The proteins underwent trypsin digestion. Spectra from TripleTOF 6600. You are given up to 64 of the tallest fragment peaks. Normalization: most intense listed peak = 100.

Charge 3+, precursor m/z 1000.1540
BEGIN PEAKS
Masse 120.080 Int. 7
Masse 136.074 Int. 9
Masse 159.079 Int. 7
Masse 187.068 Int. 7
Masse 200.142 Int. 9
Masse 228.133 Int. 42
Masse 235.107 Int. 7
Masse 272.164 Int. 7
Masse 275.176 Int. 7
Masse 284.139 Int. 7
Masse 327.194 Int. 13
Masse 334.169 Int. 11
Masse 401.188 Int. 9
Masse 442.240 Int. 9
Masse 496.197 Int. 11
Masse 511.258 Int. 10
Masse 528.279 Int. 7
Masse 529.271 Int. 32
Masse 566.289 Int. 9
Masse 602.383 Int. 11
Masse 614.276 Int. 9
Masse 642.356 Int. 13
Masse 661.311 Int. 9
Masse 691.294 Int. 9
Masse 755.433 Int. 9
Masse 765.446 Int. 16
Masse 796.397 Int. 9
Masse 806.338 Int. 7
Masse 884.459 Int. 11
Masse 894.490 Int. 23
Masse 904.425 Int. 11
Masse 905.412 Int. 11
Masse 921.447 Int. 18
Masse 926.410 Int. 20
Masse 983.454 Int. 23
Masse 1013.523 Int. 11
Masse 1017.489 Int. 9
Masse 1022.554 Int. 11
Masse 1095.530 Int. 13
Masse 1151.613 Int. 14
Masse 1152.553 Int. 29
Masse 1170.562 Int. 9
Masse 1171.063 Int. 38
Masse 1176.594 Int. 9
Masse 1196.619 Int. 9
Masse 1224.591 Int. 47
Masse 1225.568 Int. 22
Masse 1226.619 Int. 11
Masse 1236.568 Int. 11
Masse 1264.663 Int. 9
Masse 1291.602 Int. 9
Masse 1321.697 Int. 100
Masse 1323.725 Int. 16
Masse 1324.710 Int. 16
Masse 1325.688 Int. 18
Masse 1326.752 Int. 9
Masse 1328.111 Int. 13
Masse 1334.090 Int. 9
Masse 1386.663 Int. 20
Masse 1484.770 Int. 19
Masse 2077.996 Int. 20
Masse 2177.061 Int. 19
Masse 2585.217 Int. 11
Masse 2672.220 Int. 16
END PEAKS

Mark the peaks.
{"y4": 442.24, "y5": 529.27, "y6": 642.36, "y7": 755.43, "y9": 1013.52, "y10": 1176.59, "y11": 1291.60, "y17++": 926.41, "y19": 2078.00, "y20": 2177.06, "y21++": 1170.56, "y23": 2585.22, "y24": 2672.22, "b2": 228.13, "b5": 528.28, "b8": 921.45, "y24-NH3++": 1328.11, "b5-NH3": 511.26, "b8-NH3": 904.43, "b9-NH3": 1017.49, "a2": 200.14, "immonium Y": 136.07}

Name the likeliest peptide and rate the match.
#1 LNVSNMYVILGETGDTDYEELISGTHK 0.99